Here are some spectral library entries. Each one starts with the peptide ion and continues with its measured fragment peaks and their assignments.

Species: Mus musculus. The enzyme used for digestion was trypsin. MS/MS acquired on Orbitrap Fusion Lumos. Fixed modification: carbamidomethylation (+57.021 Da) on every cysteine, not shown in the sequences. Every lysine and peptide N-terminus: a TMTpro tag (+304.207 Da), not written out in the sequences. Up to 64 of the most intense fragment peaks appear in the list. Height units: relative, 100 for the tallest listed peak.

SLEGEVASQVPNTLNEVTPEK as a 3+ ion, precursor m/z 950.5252
> 100.734(12)
> 101.511(10)
> 110.072(21)
> 136.076(14)
> 145.233(13)
> 169.134(16)
> 172.490(11)
> 212.103(12) (int. PN)
> 230.173(31)
> 244.094(15) (int. NE)
> 295.143(15)
> 356.288(11)
> 410.726(16)
> 451.324(42) (y(1))
> 460.261(19)
> 505.332(16) (b(2))
> 634.381(23) (b(3))
> 677.418(100) (y(3))
> 691.400(15) (b(4))
> 778.469(49) (y(4))
> 820.440(99) (b(5))
> 919.512(43) (b(6))
> 990.541(21) (b(7))
> 1188.633(12) (b(9)-NH3)
> 1205.633(23) (b(9))
> 1905.767(13)
> 1906.524(15)
> 2324.501(14)
> 2451.331(14)
Posterior probability: 0.99

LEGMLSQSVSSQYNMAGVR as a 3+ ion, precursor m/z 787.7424
> 101.071(23) (imm(Q))
> 104.053(15) (imm(M))
> 110.072(18)
> 120.081(18)
> 136.076(11) (imm(Y))
> 141.103(18)
> 169.098(23)
> 169.134(23)
> 175.120(22) (y(1))
> 197.130(14)
> 198.088(10)
> 216.099(15)
> 230.172(15)
> 262.120(9)
> 278.183(11)
> 285.121(17)
> 305.216(16) (cleaved tag)
> 313.703(14)
> 316.168(9)
> 322.216(9)
> 323.227(16)
> 331.212(8) (y(3))
> 363.734(8)
> 377.231(8)
> 377.732(60)
> 390.304(7) (a(1))
> 402.257(7)
> 414.280(8)
> 418.301(22) (b(1))
> 430.210(16)
> 434.275(24)
> 442.276(40)
> 451.322(14)
> 469.794(13)
> 486.760(8)
> 529.280(9)
> 532.818(12)
> 547.346(14) (b(2))
> 555.362(24)
> 604.366(60) (b(3))
> 622.388(17)
> 626.400(31)
> 647.337(19) (y(6))
> 656.356(35)
> 668.397(7)
> 693.425(14)
> 700.415(10)
> 707.413(22) (a(4))
> 735.407(100) (b(4))
> 754.458(20)
> 782.447(7)
> 808.461(15)
> 810.398(22) (y(7))
> 848.491(39) (b(5))
> 862.465(8)
> 865.003(10)
> 867.542(12)
> 917.515(13) (b(6)-H2O)
> 935.523(14) (b(6))
> 1025.489(18) (y(9))
> 1112.523(42) (y(10))
> 1132.610(7) (b(8)-H2O)
> 1211.595(9) (y(11))
> 1298.628(8) (y(12))
Posterior probability: 0.90